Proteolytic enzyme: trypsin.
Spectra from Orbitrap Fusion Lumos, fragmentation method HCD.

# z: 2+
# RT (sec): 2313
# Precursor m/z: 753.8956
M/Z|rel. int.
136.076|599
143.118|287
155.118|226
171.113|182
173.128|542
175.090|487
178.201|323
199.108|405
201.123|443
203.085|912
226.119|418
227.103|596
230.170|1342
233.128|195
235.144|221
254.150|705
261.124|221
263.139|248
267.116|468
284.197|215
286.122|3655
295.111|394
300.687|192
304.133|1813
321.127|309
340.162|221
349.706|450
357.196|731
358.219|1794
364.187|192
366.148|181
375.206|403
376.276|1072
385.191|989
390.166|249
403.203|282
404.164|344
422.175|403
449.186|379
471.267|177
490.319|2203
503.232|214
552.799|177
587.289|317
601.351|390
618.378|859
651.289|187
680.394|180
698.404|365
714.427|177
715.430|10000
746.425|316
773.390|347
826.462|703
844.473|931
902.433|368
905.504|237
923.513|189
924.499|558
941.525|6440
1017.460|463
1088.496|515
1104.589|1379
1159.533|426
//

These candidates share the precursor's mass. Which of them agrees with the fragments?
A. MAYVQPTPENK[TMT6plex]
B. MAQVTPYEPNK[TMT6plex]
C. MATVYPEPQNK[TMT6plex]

C fits best. The number of matched b and y ions is 5 for A, 4 for B and 12 for C.

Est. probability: 0.99
Labelled peaks: Imm-Y = 136.076, int. TV-CO = 173.128, a2 = 175.090, int. PE-CO = 199.108, int. TV = 201.123, b2 = 203.085, int. PQ = 226.119, int. PE = 227.103, whole tag = 230.170, int. YP-CO = 233.128, int. VY-CO = 235.144, int. YP = 261.124, int. VY = 263.139, b3-H2O = 286.122, b3 = 304.133, int. PQN = 340.162, int. TVY = 364.187, a4 = 375.206, y1 = 376.276, b4-H2O = 385.191, int. YPE = 390.166, b4 = 403.203, y6^2 = 471.267, y2 = 490.319, y7^2 = 552.799, y3-NH3 = 601.351, y3 = 618.378, y4-NH3 = 698.404, y4 = 715.430, y5-H2O = 826.462, y5 = 844.473, y6-H2O = 923.513, y6-NH3 = 924.499, y6 = 941.525, y7 = 1104.589